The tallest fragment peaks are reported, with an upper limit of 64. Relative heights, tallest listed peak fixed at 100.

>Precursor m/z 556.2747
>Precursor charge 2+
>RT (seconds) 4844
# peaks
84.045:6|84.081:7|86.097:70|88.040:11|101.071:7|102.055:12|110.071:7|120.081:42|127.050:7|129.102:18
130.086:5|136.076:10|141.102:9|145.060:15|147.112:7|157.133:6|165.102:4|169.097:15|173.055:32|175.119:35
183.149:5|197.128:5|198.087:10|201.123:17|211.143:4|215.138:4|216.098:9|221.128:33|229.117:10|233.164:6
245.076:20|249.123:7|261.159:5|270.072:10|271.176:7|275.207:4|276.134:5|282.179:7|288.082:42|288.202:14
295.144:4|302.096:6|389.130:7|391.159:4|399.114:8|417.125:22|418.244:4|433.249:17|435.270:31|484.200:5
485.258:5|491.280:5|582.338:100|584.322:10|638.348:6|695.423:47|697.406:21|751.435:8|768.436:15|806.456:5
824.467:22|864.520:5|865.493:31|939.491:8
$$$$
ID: DGDEIFFIR 99%
Modified residues: none
Formula: C51H74N12O16
Mass error: +0.2 ppm
Intensity explained: 63%
Cleavages seen: 7 of 8
From protein: Transmembrane protein 177 (100113831, A0A7M7G3T2)
Order taken from the database: D1-G2
Peak labels: {"immonium E-H2O": 84.045, "immonium L/I": 86.097, "a1+": 88.040, "immonium E": 102.055, "immonium F": 120.081, "a2+": 145.060, "b2+": 173.055, "y1+": 175.119, "int IF-CO": 233.164, "int DE": 245.076, "int IF": 261.159, "b3-H2O+": 270.072, "y2-NH3+": 271.176, "b3+": 288.082, "y2+": 288.202, "int FF": 295.144, "int GDE": 302.096, "a4+": 389.130, "b4-H2O+": 399.114, "b4+": 417.125, "y3-NH3+": 418.244, "y3+": 435.270, "y4+": 582.338, "y5+": 695.423, "y6-H2O+": 806.456, "y6+": 824.467, "y7+": 939.491}
Probable second peptide in the scan: VEFQDALILFSEKK, 3+, precursor 556.31. Ions: y1+ 147.112, b2+ 229.117, y2+ 275.207, y4+ 491.280, y5+ 638.348, y6+ 751.435, y7+ 864.520

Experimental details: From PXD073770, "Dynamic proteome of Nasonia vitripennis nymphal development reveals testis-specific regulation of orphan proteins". The sample was obtained from Nasonia vitripennis. Proteomic profiling of heads, legs and testes of Nasonia vitripennis males across four successive pupal stages (white, red-eyed white, bicolor, black nymph), with a focus on testis differentiation. Each tissue and stage was sampled as three independent pools of 64 wasps. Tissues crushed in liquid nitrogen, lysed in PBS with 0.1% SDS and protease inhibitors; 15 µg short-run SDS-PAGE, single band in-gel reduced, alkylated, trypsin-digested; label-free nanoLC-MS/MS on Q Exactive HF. For digestion, trypsin was used. Spectra were acquired on Q Exactive HF.